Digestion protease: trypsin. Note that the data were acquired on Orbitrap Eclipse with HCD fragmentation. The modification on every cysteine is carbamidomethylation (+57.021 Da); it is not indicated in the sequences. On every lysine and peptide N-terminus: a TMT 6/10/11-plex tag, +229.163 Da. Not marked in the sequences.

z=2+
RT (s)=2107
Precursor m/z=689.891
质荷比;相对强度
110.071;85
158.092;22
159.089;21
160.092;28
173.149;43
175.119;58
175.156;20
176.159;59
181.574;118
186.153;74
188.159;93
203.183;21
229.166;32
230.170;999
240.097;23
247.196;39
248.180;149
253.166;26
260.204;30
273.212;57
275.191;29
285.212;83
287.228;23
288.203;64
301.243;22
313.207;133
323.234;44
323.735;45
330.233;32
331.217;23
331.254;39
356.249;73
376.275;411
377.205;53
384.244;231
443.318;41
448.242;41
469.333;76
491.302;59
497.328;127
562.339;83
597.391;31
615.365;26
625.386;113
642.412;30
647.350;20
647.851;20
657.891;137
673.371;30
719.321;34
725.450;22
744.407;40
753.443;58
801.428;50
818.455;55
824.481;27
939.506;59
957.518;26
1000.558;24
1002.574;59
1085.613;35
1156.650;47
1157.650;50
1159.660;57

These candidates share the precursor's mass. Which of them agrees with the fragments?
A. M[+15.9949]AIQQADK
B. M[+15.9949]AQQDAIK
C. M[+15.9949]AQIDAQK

Option A: M[+15.9949]AIQQADK. In terms of matched b and y ions, the counts are 7 for A, 4 for B and 4 for C.

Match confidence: near certain
What each peak is: 376.275 (y1), 491.302 (y2), 562.339 (y3), 818.455 (y5), 1002.574 (y7), 377.205 (b1), 448.242 (b2), 673.371 (y4-NH3), 801.428 (y5-NH3), 384.244 (b2-CH4SO), 497.328 (b3-CH4SO), 625.386 (b4-CH4SO), 753.443 (b5-CH4SO), 824.481 (b6-CH4SO), 939.506 (b7-CH4SO), 657.891 (precursor-CH4SO 2+), 230.170 (tag ion)